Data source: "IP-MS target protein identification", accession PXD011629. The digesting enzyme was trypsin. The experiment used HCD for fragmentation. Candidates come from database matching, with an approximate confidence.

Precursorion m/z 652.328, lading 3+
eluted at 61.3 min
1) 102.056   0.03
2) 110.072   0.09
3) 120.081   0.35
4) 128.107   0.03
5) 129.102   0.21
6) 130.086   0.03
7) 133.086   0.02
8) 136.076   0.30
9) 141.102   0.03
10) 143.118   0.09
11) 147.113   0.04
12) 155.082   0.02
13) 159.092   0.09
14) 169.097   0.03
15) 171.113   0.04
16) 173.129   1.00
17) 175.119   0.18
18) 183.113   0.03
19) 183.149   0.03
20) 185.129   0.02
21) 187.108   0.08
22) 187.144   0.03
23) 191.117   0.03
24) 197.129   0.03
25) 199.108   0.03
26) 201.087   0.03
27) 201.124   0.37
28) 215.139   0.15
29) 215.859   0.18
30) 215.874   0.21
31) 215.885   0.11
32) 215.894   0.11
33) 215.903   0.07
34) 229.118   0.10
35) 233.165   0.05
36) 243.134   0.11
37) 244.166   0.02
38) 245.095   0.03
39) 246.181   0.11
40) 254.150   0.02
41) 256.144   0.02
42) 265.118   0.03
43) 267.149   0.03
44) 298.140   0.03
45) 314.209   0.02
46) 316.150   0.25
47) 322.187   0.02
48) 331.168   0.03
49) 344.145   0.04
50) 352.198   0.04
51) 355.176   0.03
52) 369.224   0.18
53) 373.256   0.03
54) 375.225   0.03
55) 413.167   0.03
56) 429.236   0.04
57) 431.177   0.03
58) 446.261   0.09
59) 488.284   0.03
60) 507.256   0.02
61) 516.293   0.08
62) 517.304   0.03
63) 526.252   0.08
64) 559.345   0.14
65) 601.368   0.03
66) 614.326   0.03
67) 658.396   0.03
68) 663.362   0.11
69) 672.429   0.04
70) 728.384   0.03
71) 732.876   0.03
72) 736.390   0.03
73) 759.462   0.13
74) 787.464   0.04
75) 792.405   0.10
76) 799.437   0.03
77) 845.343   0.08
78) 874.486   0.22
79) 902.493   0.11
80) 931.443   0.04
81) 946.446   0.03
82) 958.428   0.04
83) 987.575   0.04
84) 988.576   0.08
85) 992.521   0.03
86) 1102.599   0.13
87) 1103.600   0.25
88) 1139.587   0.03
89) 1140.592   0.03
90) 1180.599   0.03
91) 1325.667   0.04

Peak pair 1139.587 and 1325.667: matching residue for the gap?
A gap of 186.080 fits tryptophan (W), residue mass 186.079.

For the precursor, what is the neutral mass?
1953.962 Da. Working: subtract the proton mass 1.00728 from the m/z, then multiply by 3.

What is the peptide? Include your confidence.
LESGDKWFSLEFFPPR
How sure: 0.99

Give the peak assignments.
175.12 = y1 +R, 369.22 = y3 +PP, 516.29 = y4 +F, 663.36 = y5 +F, 792.41 = y6 +E, 992.52 = y8 +SL, 1139.59 = y9 +F, 1325.67 = y10 +W, 243.13 = b2 +LE, 352.20 = y3-NH3, 215.14 = a2, 102.06 = imm(E), 120.08 = imm(F), 159.09 = imm(W), 1140.59 = y9 iso1
Apparently also in the isolation window: SLDLDSIIAEVK, charge 2, m/z 651.86; its peaks: 147.11 = y1, 201.12 = b2, 246.18 = y2, 316.15 = b3, 375.23 = y3, 429.24 = b4, 446.26 = y4, 559.35 = y5, 672.43 = y6, 759.46 = y7, 874.49 = y8, 987.58 = y9, 1102.60 = y10